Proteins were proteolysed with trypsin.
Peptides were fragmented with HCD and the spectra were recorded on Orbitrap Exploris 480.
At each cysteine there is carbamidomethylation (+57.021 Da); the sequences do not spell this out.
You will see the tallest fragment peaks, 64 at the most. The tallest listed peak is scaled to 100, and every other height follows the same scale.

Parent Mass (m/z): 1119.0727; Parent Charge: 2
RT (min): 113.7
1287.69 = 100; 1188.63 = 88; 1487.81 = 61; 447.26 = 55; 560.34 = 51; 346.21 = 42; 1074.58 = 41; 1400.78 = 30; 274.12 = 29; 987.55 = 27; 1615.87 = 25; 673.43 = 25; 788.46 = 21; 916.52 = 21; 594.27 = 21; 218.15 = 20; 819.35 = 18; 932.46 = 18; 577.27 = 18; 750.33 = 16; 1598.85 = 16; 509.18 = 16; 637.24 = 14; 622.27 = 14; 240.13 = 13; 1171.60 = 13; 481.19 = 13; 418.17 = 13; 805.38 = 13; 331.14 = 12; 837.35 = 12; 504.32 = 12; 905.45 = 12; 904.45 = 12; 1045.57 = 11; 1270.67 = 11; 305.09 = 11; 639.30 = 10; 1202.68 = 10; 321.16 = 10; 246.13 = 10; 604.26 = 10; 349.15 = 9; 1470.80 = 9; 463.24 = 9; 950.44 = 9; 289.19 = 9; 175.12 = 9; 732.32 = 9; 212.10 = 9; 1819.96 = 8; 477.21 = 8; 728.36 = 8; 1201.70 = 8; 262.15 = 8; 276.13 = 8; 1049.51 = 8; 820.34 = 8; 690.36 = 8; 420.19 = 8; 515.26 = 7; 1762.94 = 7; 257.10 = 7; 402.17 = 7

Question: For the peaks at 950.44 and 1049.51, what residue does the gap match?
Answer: Gap of 99.07 observed, consistent with residue mass 99.07 for valine (V).

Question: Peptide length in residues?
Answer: Its length is 22 residues.

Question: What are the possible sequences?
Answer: LCGSGFQSIVNSAQDILTGAAK
Posterior probability: 0.90

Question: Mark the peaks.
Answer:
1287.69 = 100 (y13); 1188.63 = 88 (y12); 1487.81 = 61 (y15); 447.26 = 55 (y5); 560.34 = 51 (y6); 346.21 = 42 (y4); 1074.58 = 41 (y11); 1400.78 = 30 (y14); 274.12 = 29 (b2); 987.55 = 27 (y10); 1615.87 = 25 (y16); 673.43 = 25 (y7); 788.46 = 21 (y8); 916.52 = 21 (y9); 594.27 = 21 (a6); 218.15 = 20 (y2); 819.35 = 18 (b8-H2O); 932.46 = 18 (none); 577.27 = 18 (none); 750.33 = 16 (b7); 1598.85 = 16 (y16-NH3); 509.18 = 16 (none); 637.24 = 14 (none); 622.27 = 14 (b6); 240.13 = 13 (none); 1171.60 = 13 (y12-NH3); 481.19 = 13 (none); 418.17 = 13 (b4); 805.38 = 13 (none); 331.14 = 12 (b3); 837.35 = 12 (none); 504.32 = 12 (none); 905.45 = 12 (none); 904.45 = 12 (none); 1045.57 = 11 (none); 1270.67 = 11 (y13-NH3); 305.09 = 11 (int CGS); 639.30 = 10 (none); 1202.68 = 10 (none); 321.16 = 10 (none); 246.13 = 10 (a2); 604.26 = 10 (b6-H2O); 349.15 = 9 (int GSGF); 1470.80 = 9 (y15-NH3); 463.24 = 9 (none); 950.44 = 9 (b9); 289.19 = 9 (y3); 175.12 = 9 (none); 732.32 = 9 (b7-H2O); 212.10 = 9 (none); 1819.96 = 8 (y18); 477.21 = 8 (none); 728.36 = 8 (none); 1201.70 = 8 (none); 262.15 = 8 (none); 276.13 = 8 (int FQ); 1049.51 = 8 (b10); 820.34 = 8 (none); 690.36 = 8 (none); 420.19 = 8 (int SGFQ); 515.26 = 7 (none); 1762.94 = 7 (y17); 257.10 = 7 (none); 402.17 = 7 (none)

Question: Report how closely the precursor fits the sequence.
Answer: The error is +6.7 ppm, given a calculated m/z of 1119.0652.

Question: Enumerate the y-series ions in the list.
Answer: y2, y3, y4, y5, y6, y7, y8, y9, y10, y11, y12, y13, y14, y15, y16, y17 and y18.

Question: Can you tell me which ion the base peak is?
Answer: It is y13 at m/z 1287.69: the last 13 residues (VNSAQDILTGAAK), charge 1+.